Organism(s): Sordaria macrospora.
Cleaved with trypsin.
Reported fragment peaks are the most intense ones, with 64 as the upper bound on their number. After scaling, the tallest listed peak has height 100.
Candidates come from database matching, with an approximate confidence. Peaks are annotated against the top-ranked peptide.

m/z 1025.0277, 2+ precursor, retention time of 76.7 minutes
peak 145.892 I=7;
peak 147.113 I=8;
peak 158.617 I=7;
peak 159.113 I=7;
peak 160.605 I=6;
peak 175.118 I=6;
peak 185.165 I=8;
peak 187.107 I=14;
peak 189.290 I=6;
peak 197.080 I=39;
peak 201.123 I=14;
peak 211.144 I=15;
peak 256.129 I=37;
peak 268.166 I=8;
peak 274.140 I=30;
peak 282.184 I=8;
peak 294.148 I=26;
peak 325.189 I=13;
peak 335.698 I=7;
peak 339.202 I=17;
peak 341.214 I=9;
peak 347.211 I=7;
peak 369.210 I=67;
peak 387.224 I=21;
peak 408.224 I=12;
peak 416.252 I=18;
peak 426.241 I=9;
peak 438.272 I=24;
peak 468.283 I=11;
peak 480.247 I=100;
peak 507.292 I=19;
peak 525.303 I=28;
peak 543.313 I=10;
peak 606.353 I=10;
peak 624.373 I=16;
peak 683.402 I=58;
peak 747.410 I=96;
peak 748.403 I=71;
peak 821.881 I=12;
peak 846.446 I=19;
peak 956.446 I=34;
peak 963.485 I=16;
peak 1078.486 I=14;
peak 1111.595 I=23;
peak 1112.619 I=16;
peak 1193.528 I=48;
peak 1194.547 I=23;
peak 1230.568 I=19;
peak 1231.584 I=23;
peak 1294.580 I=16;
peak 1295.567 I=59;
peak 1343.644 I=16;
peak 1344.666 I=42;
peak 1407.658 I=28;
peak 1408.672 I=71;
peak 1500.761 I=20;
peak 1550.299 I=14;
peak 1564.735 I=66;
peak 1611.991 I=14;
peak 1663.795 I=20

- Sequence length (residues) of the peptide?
  It contains 20 residues.

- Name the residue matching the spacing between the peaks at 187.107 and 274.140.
  The distance between the peaks is 87.033, which fits the residue mass of serine (S), 87.032.

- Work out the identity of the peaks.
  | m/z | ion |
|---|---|
| 147.11 | y1 |
| 159.11 | a2 |
| 187.11 | b2 |
| 256.13 | b3-H2O |
| 268.17 | int(PAV) |
| 274.14 | b3 |
| 294.15 | y2 |
| 369.21 | b4-H2O |
| 387.22 | b4 |
| 416.25 | y4-CH4SO |
| 468.28 | b5-H2O |
| 480.25 | y4 |
| 525.30 | b6-H2O |
| 543.31 | b6 |
| 624.37 | b7-H2O |
| 747.41 | y7 |
| 963.49 | y9 |
| 1193.53 | y11 |
| 1294.58 | y12 |
| 1407.66 | y13 |

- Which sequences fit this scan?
  SVSIVGVLTDDTDPAVSVM(ox)K (0.99)

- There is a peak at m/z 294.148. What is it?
  The peak at m/z 294.148 comes from y2, that is, the last 2 residues (MK), charge 1+.